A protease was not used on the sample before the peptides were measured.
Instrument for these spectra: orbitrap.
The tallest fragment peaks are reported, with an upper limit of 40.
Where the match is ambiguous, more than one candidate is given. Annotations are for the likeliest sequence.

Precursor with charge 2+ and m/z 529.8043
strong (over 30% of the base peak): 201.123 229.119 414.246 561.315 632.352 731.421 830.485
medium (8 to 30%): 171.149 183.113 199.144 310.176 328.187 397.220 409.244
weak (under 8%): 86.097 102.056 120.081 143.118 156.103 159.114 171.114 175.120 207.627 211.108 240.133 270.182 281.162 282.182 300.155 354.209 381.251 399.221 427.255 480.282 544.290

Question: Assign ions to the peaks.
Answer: y1 +R at 175.120; y4 +PAA at 414.246; y5 +F at 561.315; y5++ at 281.162; y6 +A at 632.352; y7 +V at 731.421; y8 +V at 830.485; b2 +EV at 229.119; b3 +V at 328.187; b4 +V at 427.255; y4-NH3 at 397.220; y5-NH3 at 544.290; b2-H2O at 211.108; b3-H2O at 310.176; b4-H2O at 409.244; b5-H2O at 480.282; a1 at 102.056; a2 at 201.123; internal VA-CO at 143.118; internal VA at 171.114; internal VV-CO at 171.149; internal VV at 199.144; internal PAA at 240.133; internal VVA at 270.182; imm. F at 120.081

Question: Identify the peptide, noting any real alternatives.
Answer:
  EVVVAFPAAR (0.99)

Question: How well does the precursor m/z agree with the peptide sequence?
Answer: Calculated m/z: 529.8033; error: +1.9 ppm.

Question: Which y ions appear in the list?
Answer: y1, y4, y5, y6, y7 and y8.

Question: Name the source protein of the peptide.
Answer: Myocardin-related transcription factor A (MRTFA, Q969V6), residues 405 to 414.

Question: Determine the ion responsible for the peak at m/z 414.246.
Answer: m/z 414.246 corresponds to y4, i.e. the last 4 residues (PAAR), charge 1+.